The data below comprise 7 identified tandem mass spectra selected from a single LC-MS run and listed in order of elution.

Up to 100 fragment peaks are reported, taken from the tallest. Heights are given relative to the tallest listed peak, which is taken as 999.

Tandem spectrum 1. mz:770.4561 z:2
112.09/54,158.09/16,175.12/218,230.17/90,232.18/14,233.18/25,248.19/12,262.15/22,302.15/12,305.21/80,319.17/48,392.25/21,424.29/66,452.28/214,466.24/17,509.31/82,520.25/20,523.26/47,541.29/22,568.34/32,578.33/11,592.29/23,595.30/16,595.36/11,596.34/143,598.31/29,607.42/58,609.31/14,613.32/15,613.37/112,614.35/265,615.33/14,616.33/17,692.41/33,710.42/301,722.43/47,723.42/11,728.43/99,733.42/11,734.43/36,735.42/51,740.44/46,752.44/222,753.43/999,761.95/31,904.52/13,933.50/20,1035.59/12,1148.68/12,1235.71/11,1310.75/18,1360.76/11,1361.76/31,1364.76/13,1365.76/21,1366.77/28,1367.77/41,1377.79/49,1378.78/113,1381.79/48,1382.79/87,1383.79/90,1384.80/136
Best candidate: (tmtpro)-SINNAEK(tmtpro)R
Estimated confidence: 90%
PTMs: a TMTpro tag on the N-terminus and a TMTpro tag on K7
Monoisotopic mass: 1538.9026 Da
Assigned peaks: R-NH3 immonium at 112.09 | y1-NH3 at 158.09 | y1 at 175.12 | whole tag at 305.21 | b1 at 392.25 | y2 at 607.42 | b4 at 733.42 | parent-NH3++ at 761.95 | y5-NH3 at 904.52 | b6 at 933.50 | y6 at 1035.59 | y7 at 1148.68

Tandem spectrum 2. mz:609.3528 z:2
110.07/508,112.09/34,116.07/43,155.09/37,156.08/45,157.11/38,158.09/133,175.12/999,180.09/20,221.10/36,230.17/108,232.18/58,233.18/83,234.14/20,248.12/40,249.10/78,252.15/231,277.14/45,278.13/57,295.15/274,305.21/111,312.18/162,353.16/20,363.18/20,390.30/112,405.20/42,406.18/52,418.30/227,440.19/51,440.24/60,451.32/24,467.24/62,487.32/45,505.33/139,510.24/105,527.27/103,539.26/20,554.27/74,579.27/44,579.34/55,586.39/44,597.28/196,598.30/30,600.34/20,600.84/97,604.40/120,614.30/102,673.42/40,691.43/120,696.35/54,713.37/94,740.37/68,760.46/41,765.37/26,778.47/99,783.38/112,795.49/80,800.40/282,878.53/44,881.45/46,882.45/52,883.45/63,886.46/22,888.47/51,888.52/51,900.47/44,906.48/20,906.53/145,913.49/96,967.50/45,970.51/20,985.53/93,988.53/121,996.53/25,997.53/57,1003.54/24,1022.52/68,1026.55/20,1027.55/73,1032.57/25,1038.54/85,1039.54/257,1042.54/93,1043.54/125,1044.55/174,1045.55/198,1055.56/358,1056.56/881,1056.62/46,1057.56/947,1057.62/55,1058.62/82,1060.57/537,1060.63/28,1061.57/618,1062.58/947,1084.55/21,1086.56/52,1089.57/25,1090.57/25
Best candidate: (tmtpro)-LSVSSQHR
Estimated confidence: 99%
PTMs: a TMTpro tag on the N-terminus
Monoisotopic mass: 1216.6849 Da
Assigned peaks: H immonium at 110.07 | R-NH3 immonium at 112.09 | y1-H2O at 157.11 | y1-NH3 at 158.09 | y1 at 175.12 | y2-NH3 at 295.15 | whole tag at 305.21 | y2 at 312.18 | int(SQH) at 353.16 | a1 at 390.30 | b1 at 418.30 | int(SSQH) at 440.19 | y3 at 440.24 | b2-H2O at 487.32 | b2 at 505.33 | y4-NH3 at 510.24 | y4 at 527.27 | b3-H2O at 586.39 | y5-NH3 at 597.28 | parent-H2O++ at 600.34 | parent-NH3++ at 600.84 | b3 at 604.40 | y5 at 614.30 | b4-H2O at 673.42 | b4 at 691.43 | y6-NH3 at 696.35 | y6 at 713.37 | b5-H2O at 760.46 | b5 at 778.47 | y7-NH3 at 783.38 | y7 at 800.40 | a6 at 878.53 | b6-H2O at 888.52 | b6 at 906.53 | b7-NH3 at 1026.55

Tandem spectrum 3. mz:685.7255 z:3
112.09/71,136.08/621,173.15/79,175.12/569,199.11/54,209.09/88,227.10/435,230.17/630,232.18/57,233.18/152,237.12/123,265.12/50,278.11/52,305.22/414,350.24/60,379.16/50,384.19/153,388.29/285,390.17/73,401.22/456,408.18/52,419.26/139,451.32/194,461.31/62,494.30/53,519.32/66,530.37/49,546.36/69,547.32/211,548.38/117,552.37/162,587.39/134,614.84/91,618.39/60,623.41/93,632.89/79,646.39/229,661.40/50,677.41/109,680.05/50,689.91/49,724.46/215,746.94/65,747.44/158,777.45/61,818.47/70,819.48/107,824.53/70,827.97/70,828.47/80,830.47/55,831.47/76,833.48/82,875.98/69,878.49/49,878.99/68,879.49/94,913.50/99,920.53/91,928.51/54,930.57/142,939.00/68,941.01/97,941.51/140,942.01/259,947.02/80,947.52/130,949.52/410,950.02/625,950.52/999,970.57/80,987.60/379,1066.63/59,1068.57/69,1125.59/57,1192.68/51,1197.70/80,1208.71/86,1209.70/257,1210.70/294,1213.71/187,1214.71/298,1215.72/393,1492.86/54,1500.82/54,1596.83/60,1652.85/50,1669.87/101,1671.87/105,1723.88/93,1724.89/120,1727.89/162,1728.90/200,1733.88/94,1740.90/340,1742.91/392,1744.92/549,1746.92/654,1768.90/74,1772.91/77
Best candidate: (ac)-TTYNNK(tmtpro)GPK(tmtpro)PER
Estimated confidence: 90%
PTMs: acetylation on the N-terminus, a TMTpro tag on K6 and a TMTpro tag on K9
Monoisotopic mass: 2054.1406 Da
Assigned peaks: R-NH3 immonium at 112.09 | Y immonium at 136.08 | y1 at 175.12 | b2-H2O at 227.10 | whole tag at 305.22 | int(TYN) at 379.16 | y3-NH3 at 384.19 | b3-H2O at 390.17 | y3 at 401.22 | b3 at 408.18 | y6++ at 494.30 | int(K(tmtpro)GP) at 587.39 | int(NNK(tmtpro)) at 661.40 | parent-NH3+++ at 680.05 | y5 at 930.57 | y6-NH3 at 970.57 | y6 at 987.60 | b6 at 1068.57 | b7 at 1125.59
Looks chimeric with: (tmtpro)-NQVTATK(tmtpro), 2+, precursor 685.42. Ions: y1 at 451.32 | b2 at 547.32 | y2 at 552.37 | y3 at 623.41 | b3 at 646.39 | y4 at 724.46 | b4 at 747.44 | b5 at 818.47

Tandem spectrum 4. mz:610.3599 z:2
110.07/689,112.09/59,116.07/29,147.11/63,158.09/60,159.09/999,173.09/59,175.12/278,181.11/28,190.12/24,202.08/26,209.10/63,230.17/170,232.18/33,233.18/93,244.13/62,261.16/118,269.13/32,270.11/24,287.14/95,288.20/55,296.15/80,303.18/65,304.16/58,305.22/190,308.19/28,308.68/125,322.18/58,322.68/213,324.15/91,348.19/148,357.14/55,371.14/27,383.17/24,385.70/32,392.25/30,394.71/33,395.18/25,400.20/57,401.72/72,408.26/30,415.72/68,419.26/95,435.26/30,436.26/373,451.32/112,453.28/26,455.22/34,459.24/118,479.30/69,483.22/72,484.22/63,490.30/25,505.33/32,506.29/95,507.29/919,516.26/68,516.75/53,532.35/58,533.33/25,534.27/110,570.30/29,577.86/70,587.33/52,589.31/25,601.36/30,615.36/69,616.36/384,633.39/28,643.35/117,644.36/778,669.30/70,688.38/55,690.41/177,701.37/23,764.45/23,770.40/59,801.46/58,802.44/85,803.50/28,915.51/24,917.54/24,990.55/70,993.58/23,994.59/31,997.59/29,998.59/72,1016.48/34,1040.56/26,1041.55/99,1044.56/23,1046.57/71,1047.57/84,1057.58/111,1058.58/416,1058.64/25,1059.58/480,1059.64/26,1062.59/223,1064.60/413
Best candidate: (tmtpro)-NLTGLNQR
Estimated confidence: 90%
PTMs: a TMTpro tag on the N-terminus
Monoisotopic mass: 1218.7005 Da
Assigned peaks: R-NH3 immonium at 112.09 | y1-NH3 at 158.09 | y1 at 175.12 | y2 at 303.18 | whole tag at 305.22 | y3-NH3 at 400.20 | b1 at 419.26 | b2 at 532.35 | y5-NH3 at 570.30 | y5 at 587.33 | parent-H2O++ at 601.36 | b3-NH3 at 616.36 | b3 at 633.39 | y6 at 688.38 | b4 at 690.41 | y7 at 801.46 | b5 at 803.50 | b6 at 917.54

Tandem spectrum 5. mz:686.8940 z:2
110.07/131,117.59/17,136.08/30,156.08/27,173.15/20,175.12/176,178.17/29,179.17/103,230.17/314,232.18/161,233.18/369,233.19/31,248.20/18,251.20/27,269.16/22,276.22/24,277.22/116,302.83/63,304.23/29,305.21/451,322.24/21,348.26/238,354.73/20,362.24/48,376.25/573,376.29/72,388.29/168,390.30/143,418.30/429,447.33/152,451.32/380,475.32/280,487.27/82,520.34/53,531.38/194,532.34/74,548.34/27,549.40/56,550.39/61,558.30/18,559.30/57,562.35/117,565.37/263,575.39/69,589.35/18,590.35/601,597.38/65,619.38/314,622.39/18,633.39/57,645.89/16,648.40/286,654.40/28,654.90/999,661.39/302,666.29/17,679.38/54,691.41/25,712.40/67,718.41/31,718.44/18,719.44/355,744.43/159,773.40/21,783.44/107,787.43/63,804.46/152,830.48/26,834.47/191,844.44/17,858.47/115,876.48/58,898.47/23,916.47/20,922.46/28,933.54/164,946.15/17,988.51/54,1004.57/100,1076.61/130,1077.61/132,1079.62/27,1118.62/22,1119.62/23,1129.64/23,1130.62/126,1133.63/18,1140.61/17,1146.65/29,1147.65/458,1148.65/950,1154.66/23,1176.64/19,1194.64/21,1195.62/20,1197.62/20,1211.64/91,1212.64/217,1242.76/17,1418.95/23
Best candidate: (tmtpro)-AVDAM(ox)NK(tmtpro)
Estimated confidence: 99%
PTMs: a TMTpro tag on the N-terminus, oxidation on M5 and a TMTpro tag on K7
Monoisotopic mass: 1371.7677 Da
Assigned peaks: whole tag at 305.21 | a1 at 348.26 | b1 at 376.25 | a2 at 447.33 | y1 at 451.32 | b2 at 475.32 | y2-NH3 at 548.34 | a3 at 562.35 | y2 at 565.37 | b3 at 590.35 | a4 at 633.39 | y3-CH4SO at 648.40 | parent-CH4SO++ at 654.90 | b4 at 661.39 | y3 at 712.40 | y4-CH4SO at 719.44 | b5-CH4SO at 744.43 | y4 at 783.44 | y5-CH4SO at 834.47 | b6-CH4SO at 858.47 | y5 at 898.47 | b6 at 922.46 | y6-CH4SO at 933.54

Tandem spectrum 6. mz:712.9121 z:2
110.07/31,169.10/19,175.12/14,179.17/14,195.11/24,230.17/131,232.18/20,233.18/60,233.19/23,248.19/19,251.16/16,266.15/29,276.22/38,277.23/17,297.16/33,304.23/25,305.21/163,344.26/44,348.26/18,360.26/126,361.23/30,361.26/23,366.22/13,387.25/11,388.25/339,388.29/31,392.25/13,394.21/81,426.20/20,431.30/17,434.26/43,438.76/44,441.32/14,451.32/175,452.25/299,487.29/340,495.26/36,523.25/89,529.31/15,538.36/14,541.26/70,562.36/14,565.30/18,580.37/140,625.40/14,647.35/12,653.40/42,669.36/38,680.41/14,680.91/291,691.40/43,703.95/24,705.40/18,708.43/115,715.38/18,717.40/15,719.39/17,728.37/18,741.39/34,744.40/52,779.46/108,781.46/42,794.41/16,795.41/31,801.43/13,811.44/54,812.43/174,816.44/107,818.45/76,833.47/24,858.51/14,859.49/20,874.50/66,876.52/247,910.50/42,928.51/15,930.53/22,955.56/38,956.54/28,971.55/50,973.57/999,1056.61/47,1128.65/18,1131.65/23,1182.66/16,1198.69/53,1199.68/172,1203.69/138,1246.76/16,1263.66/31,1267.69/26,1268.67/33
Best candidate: (tmtpro)-M(ox)PPAQEK(tmtpro)
Estimated confidence: 99%
PTMs: a TMTpro tag on the N-terminus, oxidation on M1 and a TMTpro tag on K7
Monoisotopic mass: 1423.7990 Da
Assigned peaks: int(PA) at 169.10 | int(PP) at 195.11 | int(PPA) at 266.15 | int(PAQ) at 297.16 | whole tag at 305.21 | int(PPAQ) at 394.21 | int(PAQE) at 426.20 | y5++ at 438.76 | y1 at 451.32 | b1 at 452.25 | y6++ at 487.29 | int(PPAQE) at 523.25 | y2-H2O at 562.36 | y2 at 580.37 | b4-CH4SO at 653.40 | parent-CH4SO++ at 680.91 | y3-NH3 at 691.40 | y3 at 708.43 | b4 at 717.40 | y4 at 779.46 | b5-CH4SO at 781.46 | y5-H2O at 858.51 | y5-NH3 at 859.49 | y5 at 876.52 | b6-CH4SO at 910.50 | y6-H2O at 955.56 | y6-NH3 at 956.54 | y6 at 973.57

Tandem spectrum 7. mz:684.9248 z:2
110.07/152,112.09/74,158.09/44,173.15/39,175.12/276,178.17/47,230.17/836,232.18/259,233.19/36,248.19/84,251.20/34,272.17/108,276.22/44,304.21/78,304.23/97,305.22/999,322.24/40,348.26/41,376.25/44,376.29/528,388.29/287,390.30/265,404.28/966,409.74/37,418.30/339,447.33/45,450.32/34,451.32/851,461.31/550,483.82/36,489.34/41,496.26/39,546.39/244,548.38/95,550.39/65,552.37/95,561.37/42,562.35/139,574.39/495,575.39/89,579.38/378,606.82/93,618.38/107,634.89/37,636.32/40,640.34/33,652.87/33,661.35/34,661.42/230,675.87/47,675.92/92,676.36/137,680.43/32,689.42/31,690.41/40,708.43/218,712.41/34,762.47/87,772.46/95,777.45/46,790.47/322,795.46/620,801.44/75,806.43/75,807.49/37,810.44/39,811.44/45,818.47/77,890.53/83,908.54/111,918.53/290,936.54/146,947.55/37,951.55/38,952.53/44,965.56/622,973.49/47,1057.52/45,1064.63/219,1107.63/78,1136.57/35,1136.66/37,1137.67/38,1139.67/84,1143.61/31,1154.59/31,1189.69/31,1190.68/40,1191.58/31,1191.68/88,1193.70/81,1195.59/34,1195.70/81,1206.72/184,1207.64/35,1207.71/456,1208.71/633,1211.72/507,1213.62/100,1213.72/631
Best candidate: (tmtpro)-VGISEQK(tmtpro)
Estimated confidence: 99%
PTMs: a TMTpro tag on the N-terminus and a TMTpro tag on K7
Monoisotopic mass: 1367.8270 Da
Assigned peaks: whole tag at 305.22 | a1 at 376.29 | b1 at 404.28 | y1 at 451.32 | b2 at 461.31 | a3 at 546.39 | y2-H2O at 561.37 | y2-NH3 at 562.35 | b3 at 574.39 | y2 at 579.38 | b4 at 661.42 | parent-H2O++ at 675.92 | y3-H2O at 690.41 | y3 at 708.43 | a5 at 762.47 | b5-H2O at 772.46 | y4-H2O at 777.45 | b5 at 790.47 | y4 at 795.46 | y5-H2O at 890.53 | y5 at 908.54 | b6 at 918.53 | y6-H2O at 947.55 | y6 at 965.56

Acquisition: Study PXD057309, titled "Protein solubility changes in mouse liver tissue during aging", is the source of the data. Taxonomy: Mus musculus. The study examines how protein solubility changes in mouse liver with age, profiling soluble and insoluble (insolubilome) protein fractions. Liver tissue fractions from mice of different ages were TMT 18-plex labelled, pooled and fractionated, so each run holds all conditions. Sample conditions: run type: fraction series; material: liver; fraction: 40. enzyme=trypsin. The instrument was Orbitrap Exploris 480, and the fragmentation method was HCD.